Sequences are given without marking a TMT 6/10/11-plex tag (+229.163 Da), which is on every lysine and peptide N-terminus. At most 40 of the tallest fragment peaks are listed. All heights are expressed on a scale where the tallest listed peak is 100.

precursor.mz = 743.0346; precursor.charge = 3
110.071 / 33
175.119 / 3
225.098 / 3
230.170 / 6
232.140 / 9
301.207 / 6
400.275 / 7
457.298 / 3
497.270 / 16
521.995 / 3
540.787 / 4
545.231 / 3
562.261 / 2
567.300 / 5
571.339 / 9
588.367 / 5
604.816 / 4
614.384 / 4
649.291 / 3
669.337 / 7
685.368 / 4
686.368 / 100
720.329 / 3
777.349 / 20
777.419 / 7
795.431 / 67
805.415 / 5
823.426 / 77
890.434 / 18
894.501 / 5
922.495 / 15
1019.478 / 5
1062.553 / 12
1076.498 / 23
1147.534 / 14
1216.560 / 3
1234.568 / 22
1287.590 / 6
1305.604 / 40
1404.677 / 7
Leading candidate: AVGNDHVASAGELGASNSEGR
Certainty: high
Modified residues: only the fixed ones; Theoretical neutral mass: 2226.0828 Da; Bond coverage: 18 of 20; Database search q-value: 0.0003; Precursor neutral mass: 2226.082 Da; Residues whose order the peaks leave open: N17-E19
Annotated peaks: Imm-H = 110.071; y1 = 175.119; intact tag = 230.170; y2 = 232.140; b1 = 301.207; b2 = 400.275; b3 = 457.298; b8(2+) = 497.270; b9(2+) = 540.787; y5-NH3 = 545.231; y5 = 562.261; b10-H2O(2+) = 567.300; b4 = 571.339; b11(2+) = 604.816; y6 = 649.291; b12(2+) = 669.337; b5 = 686.368; y7 = 720.329; y8 = 777.349; a6 = 795.431; b6-H2O = 805.415; b6 = 823.426; y9 = 890.434; a7 = 894.501; b7 = 922.495; y10 = 1019.478; b9-H2O = 1062.553; y11 = 1076.498; y12 = 1147.534; y13-H2O = 1216.560; y13 = 1234.568; y14-H2O = 1287.590; y14 = 1305.604; y15 = 1404.677

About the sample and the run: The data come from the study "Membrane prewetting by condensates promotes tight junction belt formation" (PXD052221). Sampled organism(s): Canis lupus familiaris. Time-resolved APEX2 proximity proteomics of ZO-1 in MDCK-II cells after a calcium switch, to follow how tight junction composition changes during belt assembly. Samples are compared with the calcium-depleted state (time zero) using TMT10plex labelling. Peptides were generated by digestion with trypsin. The data come from Orbitrap Fusion Lumos.